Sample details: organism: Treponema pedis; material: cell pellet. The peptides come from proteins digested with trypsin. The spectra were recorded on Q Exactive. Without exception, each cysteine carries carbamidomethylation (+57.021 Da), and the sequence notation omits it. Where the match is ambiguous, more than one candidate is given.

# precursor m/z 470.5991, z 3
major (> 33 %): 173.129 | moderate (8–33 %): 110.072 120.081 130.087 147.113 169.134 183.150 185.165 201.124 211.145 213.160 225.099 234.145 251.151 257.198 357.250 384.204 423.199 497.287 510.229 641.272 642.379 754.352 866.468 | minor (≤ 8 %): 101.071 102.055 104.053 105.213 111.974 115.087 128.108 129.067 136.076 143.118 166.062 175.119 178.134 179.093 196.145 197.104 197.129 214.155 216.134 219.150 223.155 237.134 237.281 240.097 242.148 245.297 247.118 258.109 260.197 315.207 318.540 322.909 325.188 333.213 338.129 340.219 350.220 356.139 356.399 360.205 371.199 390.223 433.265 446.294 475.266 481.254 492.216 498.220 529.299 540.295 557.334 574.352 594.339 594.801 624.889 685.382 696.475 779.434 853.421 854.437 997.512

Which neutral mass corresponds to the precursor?
The calculation (m/z − 1.00728) × 3 returns 1408.775 Da.

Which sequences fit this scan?
SLVLMSHLGDPLK
P(correct): 99%

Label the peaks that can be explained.
a2: 173.13
y1: 147.11
y3: 357.25
b2: 201.12
imm(H): 110.07
y1-NH3: 130.09
LV-CO internal: 185.17
PL-CO internal: 183.15
HLGD internal: 423.20
LV internal: 213.16
y8: 866.47
y6: 642.38
PL internal: 211.15
SH internal: 225.10
HL internal: 251.15
y2: 260.20
HL-CO internal: 223.16
y5: 529.30
y9: 997.51
MSH internal: 356.14
y7: 779.43
imm(M): 104.05
y3-NH3: 340.22
SH-CO internal: 197.10
y7++: 390.22
MSH-H2O internal: 338.13
Further peaks fit a co-eluting peptide: FVHLPIEQIVSK, 3+, precursor 470.61. Ions: y2 234.15, y3 333.21, b3 384.20, y4 446.29, b4 497.29, y5 574.35, b5 594.34